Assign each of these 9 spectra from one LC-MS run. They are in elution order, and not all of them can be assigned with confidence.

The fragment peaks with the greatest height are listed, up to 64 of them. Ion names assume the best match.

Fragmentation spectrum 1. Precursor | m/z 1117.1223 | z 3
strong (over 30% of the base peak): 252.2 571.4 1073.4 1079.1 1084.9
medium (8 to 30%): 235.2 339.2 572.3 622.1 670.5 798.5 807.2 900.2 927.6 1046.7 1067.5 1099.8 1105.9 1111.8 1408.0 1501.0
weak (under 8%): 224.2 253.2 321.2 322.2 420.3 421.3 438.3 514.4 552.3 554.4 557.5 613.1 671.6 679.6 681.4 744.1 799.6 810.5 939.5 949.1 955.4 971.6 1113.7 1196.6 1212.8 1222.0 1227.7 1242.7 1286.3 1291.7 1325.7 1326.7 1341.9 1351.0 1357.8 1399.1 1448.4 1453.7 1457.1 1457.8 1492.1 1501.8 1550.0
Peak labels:
- y4+, 514.4
- y5+ +G, 571.4
- y6+ +V, 670.5
- y7+ +Q, 798.5
- y8+ +E, 927.6
- y9+ +W, 1113.7
- y9++, 557.5
- y10+ +E, 1242.7
- y10++, 622.1
- y11+ +D, 1357.8
- y11++, 679.6
- y12++ +E, 744.1
- y16++, 949.1
- y27+++, 1079.1
- b2+ +NH, 252.2
- b3+ +S, 339.2
- b4+ +V, 438.3
- b5+ +N, 552.3
- b6+ +E, 681.4
- b7+ +E, 810.5
- b8+ +E, 939.5
- b9+ +Q, 1067.5
- b10+ +E, 1196.6
- b11+ +E, 1325.7
- b12+ +Q, 1453.7
- y5-NH3+, 554.4
- y14-H3PO4++, 807.2
- y16-H3PO4++, 900.2
- y22-H3PO4++, 1286.3
- y24-H3PO4++, 1408.0
- y26-H3PO4++, 1501.0
- y27-H3PO4+++, 1046.7
- y27-H2O+++, 1073.4
- b2-NH3+, 235.2
- b3-H2O+, 321.2
- b4-H2O+, 420.3
- b21-H3PO4++, 1227.7
- b22-H3PO4++, 1291.7
- a2+, 224.2
- parent-H3PO4+++, 1084.9
- y5+ isotope, 572.3
- y6+ isotope, 671.6
- y7+ isotope, 799.6
- b11+ isotope, 1326.7
Candidate sequences:
#1 NHSVNEEEQEEQGEGS(+79.97)EDEWEQVGPRNK [95%]
Bond coverage: 21 of 27 | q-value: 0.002 | Observed mass: 3348.345 Da

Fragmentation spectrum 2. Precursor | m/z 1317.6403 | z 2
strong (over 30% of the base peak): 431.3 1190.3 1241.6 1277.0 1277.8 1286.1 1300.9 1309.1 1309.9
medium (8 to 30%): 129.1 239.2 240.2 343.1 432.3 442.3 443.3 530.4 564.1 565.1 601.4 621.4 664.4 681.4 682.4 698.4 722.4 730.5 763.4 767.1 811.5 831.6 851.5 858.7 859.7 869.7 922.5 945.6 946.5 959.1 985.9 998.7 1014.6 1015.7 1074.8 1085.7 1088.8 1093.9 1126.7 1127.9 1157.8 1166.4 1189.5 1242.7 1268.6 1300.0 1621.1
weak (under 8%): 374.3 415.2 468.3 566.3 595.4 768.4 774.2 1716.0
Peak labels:
- y3+ +NIK, 374.3
- y4+ +G, 431.3
- y5+ +V, 530.4
- y6+ +A, 601.4
- y7+ +E, 730.5
- y8+ +Q, 858.7
- y9+ +S, 945.6
- b6+, 698.4
- y1-H2O+, 129.1
- b2-H2O+, 239.2
- b2-NH3+, 240.2
- b4-NH3+, 468.3
- b6-NH3+, 681.4
- b8-NH3+, 851.5
- a11+, 1157.8
- y12-NH3+ or y23++, 1189.5
- parent-NH3++, 1309.1
- y8+ isotope, 859.7
- y9+ isotope, 946.5
Candidate sequences:
#1 QKPMNVGLSETQNGGM(+15.99)SQEAVGNIK via the M+1 peak [80%]
#2 QKPM(+15.99)NVGLSETQNGGMSQEAVGNIK via the M+1 peak [5%]
Observed mass: 2633.266 Da (M+1 peak)

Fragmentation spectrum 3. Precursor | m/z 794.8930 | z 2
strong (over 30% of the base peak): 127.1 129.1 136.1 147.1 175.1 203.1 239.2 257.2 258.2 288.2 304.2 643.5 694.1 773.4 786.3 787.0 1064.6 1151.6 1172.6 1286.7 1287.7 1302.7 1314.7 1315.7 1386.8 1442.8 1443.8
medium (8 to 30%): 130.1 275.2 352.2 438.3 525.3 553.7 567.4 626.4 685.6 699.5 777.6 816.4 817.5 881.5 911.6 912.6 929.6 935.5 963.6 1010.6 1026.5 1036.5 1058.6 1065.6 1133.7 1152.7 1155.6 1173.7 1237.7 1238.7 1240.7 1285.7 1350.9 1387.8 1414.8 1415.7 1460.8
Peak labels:
- y1+ +K, 147.1
- y2+ +Q, 275.2
- y3+ +Y, 438.3
- y4+ +S, 525.3
- y5+ +T, 626.4
- y6+ +F, 773.4
- y7+ +R, 929.6
- y8+ +E, 1058.6
- y9+ +N, 1172.6
- y10+ +L, 1285.7
- y10++, 643.5
- y11+ +T, 1386.8
- y11++, 694.1
- b2+ +AM, 203.1
- b3+ +T, 304.2
- b7+, 816.4
- b8+ +F, 963.6
- b9+ +T, 1064.6
- b10+ +S, 1151.6
- b11+ +Y, 1314.7
- b12+ +Q, 1442.8
- y1-H2O+, 129.1
- y2-H2O+, 257.2
- y2-NH3+, 258.2
- y7-H2O+, 911.6
- y7-NH3+, 912.6
- y9-NH3+, 1155.6
- b10-H2O+, 1133.7
- a2+, 175.1
- a8+, 935.5
- a9+, 1036.5
- a12+, 1414.8
- parent-H2O++, 786.3
- imm Y, 136.1
- b7+ isotope, 817.5
- b9+ isotope, 1065.6
- b10+ isotope, 1152.7
- y9+ isotope, 1173.7
- b11+ isotope, 1315.7
- y11+ isotope, 1387.8
- b12+ isotope, 1443.8
Candidate sequences:
#1 AMTLNERFTSYQK [99%]
Bond coverage: 11 of 12 | Observed mass: 1587.771 Da | Peptide ends: one end was not made by the enzyme

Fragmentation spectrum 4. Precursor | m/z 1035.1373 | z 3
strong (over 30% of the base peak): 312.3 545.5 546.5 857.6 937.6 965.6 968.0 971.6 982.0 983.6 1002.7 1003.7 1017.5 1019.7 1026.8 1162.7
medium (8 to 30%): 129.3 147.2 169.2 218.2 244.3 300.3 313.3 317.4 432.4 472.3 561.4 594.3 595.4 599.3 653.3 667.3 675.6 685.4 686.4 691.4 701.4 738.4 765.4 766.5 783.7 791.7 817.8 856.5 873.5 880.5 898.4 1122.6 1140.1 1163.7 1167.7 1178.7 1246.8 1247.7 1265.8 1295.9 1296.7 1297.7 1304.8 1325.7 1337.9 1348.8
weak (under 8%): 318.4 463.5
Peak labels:
- y1+ +K, 147.2
- y2+ +A, 218.2
- y8+, 857.6
- y11+ +GPS(+79.97), 1178.7
- y12+ +S, 1265.8
- y24++, 1295.9
- y27+++ +PVD, 968.0
- b3+ +SDP, 300.3
- b9+, 983.6
- b12+ +PEK, 1337.9
- b14++ +ED, 791.7
- y1-H2O+, 129.3
- y12-H3PO4+, 1167.7
- y14-H3PO4+, 1325.7
- b9-H2O+, 965.6
- y10++ or b15+++, 561.4
- parent-H3PO4+++, 1002.7
Candidate sequences:
#1 SDPVDPDKEPEKEDVSASGPS(+79.97)PEATQLAK [80%]
#2 SDPVDPDKEPEKEDVSASGPSPEAT(+79.97)QLAK [15%]
Observed mass: 3102.390 Da

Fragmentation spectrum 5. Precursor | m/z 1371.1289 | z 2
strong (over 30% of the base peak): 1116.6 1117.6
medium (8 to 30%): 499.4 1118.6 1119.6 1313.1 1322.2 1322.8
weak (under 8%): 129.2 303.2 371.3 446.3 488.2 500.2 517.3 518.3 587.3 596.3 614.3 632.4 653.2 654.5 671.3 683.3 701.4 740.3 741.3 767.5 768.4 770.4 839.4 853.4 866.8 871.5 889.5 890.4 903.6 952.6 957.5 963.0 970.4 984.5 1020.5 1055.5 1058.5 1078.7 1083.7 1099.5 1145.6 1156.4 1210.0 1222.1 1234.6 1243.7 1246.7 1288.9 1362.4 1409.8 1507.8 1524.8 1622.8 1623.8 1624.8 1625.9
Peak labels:
- y2+ +RK, 303.2
- y4+ +PV, 499.4
- y10+, 1055.5
- y11+ +T, 1156.4
- y12+ +S, 1243.7
- y14+ +YT, 1507.8
- y15+ +D, 1622.8
- b5+, 488.2
- b7+ +GS, 632.4
- b11+, 1020.5
- b12+ +V, 1119.6
- b13+ +D, 1234.6
- y1-H2O+, 129.2
- y10-H3PO4+, 957.5
- y11-H3PO4+, 1058.5
- y12-H3PO4+, 1145.6
- y13-H3PO4+, 1246.7
- y14-H3PO4+, 1409.8
- y15-H3PO4+, 1524.8
- y16-H3PO4+, 1623.8
- y19-H3PO4++, 963.0
- y22-H3PO4++, 1078.7
- y25-H3PO4++, 1222.1
- b7-H2O+, 614.3
- b8-H2O+, 701.4
- b10-H2O+, 889.5
- a6+, 517.3
- y26-H2O++ or y26-NH3++, 1313.1
- y4+ isotope, 500.2
- y16-H3PO4+ isotope, 1624.8
Candidate sequences:
#1 VTGTEGSSSTLVDYTSTSSTGGS(+79.97)PVRK [65%]
#2 VTGTEGSSSTLVDYTSTS(+79.97)STGGSPVRK [10%]
#3 VTGTEGSSSTLVDYTSTSS(+79.97)TGGSPVRK [10%]
Observed mass: 2740.243 Da

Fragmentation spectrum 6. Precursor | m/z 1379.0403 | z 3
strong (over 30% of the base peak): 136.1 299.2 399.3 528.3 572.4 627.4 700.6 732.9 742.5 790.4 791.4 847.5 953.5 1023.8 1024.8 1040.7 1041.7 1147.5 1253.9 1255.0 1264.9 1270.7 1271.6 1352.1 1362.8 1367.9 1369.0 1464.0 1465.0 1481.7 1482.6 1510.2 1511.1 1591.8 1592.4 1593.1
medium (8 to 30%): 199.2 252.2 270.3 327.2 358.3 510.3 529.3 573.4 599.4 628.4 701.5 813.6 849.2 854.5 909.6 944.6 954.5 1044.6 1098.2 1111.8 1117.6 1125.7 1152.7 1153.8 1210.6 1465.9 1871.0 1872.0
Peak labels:
- y5+, 572.4
- y6+ +K, 700.6
- y7+ +I, 813.6
- y9+ +PI, 1023.8
- y10+ +E, 1152.7
- y11+ +T, 1253.9
- y13+ +PL, 1464.0
- y14+ +Q(+0.98), 1593.1
- y15++ +T, 847.5
- y19++, 1098.2
- y20++ +V, 1147.5
- y24++, 1369.0
- y26++ +PE, 1481.7
- y27++ +G, 1510.2
- y28++ +Y, 1591.8
- b2+ +YY, 327.2
- b7+, 854.5
- b8+ +V, 953.5
- b11+ +YGP, 1270.7
- y3-H2O+, 358.3
- a2+, 299.2
- y19+++ or y13++, 732.9
- imm Y, 136.1
- y5+ isotope, 573.4
- y6+ isotope, 701.5
- b8+ isotope, 954.5
- y9+ isotope, 1024.8
- y10+ isotope, 1153.8
- b11+ isotope, 1271.6
- y13+ isotope, 1465.0
Candidate sequences:
#1 YYPTAEEVYGPEVETIVQEEDTQ(+0.98)PLTEPIIKPVKTK [90%]
Bond coverage: 18 of 35 | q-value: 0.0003 | Observed mass: 4134.099 Da

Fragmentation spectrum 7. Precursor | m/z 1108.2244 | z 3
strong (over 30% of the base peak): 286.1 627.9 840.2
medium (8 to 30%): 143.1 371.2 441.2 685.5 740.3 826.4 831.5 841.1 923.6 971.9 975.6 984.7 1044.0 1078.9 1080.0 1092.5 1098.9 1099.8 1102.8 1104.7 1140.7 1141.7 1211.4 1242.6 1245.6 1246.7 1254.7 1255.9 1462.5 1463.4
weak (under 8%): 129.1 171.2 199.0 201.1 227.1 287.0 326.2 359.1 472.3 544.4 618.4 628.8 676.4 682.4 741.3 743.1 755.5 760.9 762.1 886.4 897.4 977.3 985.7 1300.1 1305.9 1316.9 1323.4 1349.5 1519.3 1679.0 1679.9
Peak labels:
- y10+, 1254.7
- y10++, 627.9
- y11++ +D, 685.5
- y12++ +D, 743.1
- y14+ +PP, 1679.0
- y14++, 840.2
- y15++ +D, 897.4
- y18++ +VQY, 1092.5
- y20++ +WI, 1242.6
- y21++ +D, 1300.1
- y24++ +PEV, 1462.5
- y24+++, 975.6
- b2+ +GL, 171.2
- b3+ +D, 286.1
- b21++, 1211.4
- a2+, 143.1
- a4+, 371.2
- y10+ isotope, 1255.9
- y14+ isotope, 1679.9
Candidate sequences:
#1 GLDIPEVDWIVQYDPPDDPKEYIHRVGR via the M+1 peak [90%]
Bond coverage: 12 of 27 | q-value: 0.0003 | Observed mass: 3321.651 Da (M+1 peak)

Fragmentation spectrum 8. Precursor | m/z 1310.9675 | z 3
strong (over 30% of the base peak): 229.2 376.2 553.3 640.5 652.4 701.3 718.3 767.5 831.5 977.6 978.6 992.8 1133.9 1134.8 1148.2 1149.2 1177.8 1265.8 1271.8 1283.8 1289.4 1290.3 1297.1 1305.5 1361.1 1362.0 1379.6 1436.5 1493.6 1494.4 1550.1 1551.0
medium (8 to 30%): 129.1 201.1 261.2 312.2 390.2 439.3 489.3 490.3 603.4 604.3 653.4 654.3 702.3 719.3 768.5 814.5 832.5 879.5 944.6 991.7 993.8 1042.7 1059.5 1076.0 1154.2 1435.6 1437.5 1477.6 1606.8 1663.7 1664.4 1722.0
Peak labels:
- y3+ +YEK, 439.3
- y23++, 1265.8
- y25++ +EV, 1379.6
- y26++ +I, 1436.5
- y27++ +D, 1493.6
- y28++ +L, 1550.1
- y30++ +NL, 1663.7
- y31+++ +D, 1148.2
- b2+ +VE, 229.2
- b3+ +M(+15.99), 376.2
- b4+ +L, 489.3
- b5+ +D, 604.3
- b6+ +N, 718.3
- b7+ +L, 831.5
- b8+ +L, 944.6
- b9+ +D, 1059.5
- y1-H2O+, 129.1
- b9-NH3+, 1042.7
- a2+, 201.1
- b7-NH3+ or y22-H2O+++, 814.5
- y29++ or a14+, 1606.8
- b7+ isotope, 832.5
Candidate sequences:
#1 VEM(+15.99)LDNLLDIEVAYSLLRGGSDDSSKDPIDVN(+0.98)YEK via the M+1 peak [85%]
Bond coverage: 11 of 34 | Observed mass: 3929.881 Da (M+1 peak)

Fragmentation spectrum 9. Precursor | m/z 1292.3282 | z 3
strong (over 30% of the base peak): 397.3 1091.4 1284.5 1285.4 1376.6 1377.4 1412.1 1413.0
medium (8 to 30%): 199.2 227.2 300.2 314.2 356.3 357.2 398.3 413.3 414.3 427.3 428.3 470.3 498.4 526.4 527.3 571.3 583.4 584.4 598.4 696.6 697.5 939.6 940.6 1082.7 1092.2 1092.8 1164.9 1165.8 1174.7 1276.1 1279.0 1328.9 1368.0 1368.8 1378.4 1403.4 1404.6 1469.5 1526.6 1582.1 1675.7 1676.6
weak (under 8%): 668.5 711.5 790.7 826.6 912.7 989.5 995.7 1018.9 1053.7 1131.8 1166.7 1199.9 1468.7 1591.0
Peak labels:
- y3+ +HLK, 397.3
- y9+, 1131.8
- y13++, 790.7
- y15++ +ED, 912.7
- y22++, 1284.5
- y24++ +PS, 1376.6
- y25++ +A, 1412.1
- y26++ +I, 1468.7
- y27++ +D, 1526.6
- y30++ +GLQ, 1675.7
- b2+ +IL, 227.2
- b3+ +E, 356.3
- b4+ +A, 427.3
- b5+ +V, 526.4
- b6+ +G, 583.4
- b9+ +LQD, 939.6
- b9++, 470.3
- y25-H2O++, 1403.4
- a5+, 498.4
- a7+, 668.5
- a2+ or y3++, 199.2
- b7+ or y11++, 696.6
- b21++ or y18++, 1091.4
- y3+ isotope, 398.3
- b9+ isotope, 940.6
Candidate sequences:
#1 ILEAVGLQDIAPSPAAFPNFEDSTLFGR(+0.98)EYIDHLK [25%]
#2 ILEAVGLQDIAPSPAAFPN(+0.98)FEDSTLFGREYIDHLK [10%]
Observed mass: 3873.963 Da

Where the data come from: Origin (species): Homo sapiens. Sample details: strain: HEK293T; material: cells; extract: GFP-Trap immunoprecipitate, on-bead tryptic digest. Protease for the digest: trypsin. For these measurements the instrument was Orbitrap Fusion and fragmentation was done by HCD. Low-resolution MS/MS; allow 0.5 m/z on fragment masses.